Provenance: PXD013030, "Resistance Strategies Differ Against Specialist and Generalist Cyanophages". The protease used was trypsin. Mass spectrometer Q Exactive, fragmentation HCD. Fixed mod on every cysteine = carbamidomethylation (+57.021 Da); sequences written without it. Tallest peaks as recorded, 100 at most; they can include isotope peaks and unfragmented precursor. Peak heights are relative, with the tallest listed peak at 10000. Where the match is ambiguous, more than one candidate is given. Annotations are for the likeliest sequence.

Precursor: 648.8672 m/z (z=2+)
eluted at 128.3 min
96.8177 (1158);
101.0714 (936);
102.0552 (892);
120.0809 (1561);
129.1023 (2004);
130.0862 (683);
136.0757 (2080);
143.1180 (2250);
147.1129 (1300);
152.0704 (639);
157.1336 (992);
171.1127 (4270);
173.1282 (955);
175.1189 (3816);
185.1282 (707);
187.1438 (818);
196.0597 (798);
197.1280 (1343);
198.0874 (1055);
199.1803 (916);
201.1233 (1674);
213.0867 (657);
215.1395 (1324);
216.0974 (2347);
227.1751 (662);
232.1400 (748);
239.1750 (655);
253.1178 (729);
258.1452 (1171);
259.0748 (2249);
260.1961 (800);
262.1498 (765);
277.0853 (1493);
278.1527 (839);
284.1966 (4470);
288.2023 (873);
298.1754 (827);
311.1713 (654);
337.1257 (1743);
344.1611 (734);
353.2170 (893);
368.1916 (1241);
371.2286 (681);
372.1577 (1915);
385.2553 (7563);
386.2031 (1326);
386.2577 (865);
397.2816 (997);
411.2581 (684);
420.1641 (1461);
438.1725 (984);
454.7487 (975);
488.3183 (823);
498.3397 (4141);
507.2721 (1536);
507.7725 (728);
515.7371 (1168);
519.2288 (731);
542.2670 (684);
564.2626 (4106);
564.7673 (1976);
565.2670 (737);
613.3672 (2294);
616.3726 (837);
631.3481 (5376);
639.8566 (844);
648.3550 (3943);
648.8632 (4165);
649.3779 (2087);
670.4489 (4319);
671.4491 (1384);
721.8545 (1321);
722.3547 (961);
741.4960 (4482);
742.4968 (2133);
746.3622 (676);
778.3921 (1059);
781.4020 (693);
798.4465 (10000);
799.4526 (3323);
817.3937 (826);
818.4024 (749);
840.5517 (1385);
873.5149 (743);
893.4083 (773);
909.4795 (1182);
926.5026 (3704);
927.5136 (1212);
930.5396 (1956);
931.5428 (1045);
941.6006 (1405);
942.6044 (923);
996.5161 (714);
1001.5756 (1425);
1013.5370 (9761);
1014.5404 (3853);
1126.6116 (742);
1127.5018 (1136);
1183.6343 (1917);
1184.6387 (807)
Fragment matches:
ion	m/z
y1 +R	175.1189
y2 +L	288.2023
y3 +P	385.2553
y4 +L	498.3397
y5 +D	613.3672
y7 +GQ	798.4465
y8 +Q	926.5026
y9 +S	1013.5370
y9^2	507.2721
y10 +I	1126.6116
y11 +G	1183.6343
b2 +IG	171.1127
b3 +I	284.1966
b4 +S	371.2286
y8-NH3	909.4795
y8-H2O^2	454.7487
y9-NH3	996.5161
b4-H2O	353.2170
a2	143.1180
precursor-H2O^2	639.8566
precursor^2	648.8632
int IS-CO	173.1282
int SQ-H2O	198.0874
int IS	201.1233
int SQ	216.0974
int GIS	258.1452
int GISQ	386.2031
immonium Q	101.0714
y3 iso1	386.2577
y9^2 iso1	507.7725
y7 iso1	799.4526
y8 iso1	927.5136
y9 iso1	1014.5404
y11 iso1	1184.6387
Potential peptides:
* IGISQGQDLPLR [0.99]
Modified residues: none; Precursor mass error: +0.1 ppm; Matched intensity: 49%; Backbone bonds with an ion: 10 of 11; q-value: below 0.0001; Stretches of unproven order: G6-Q7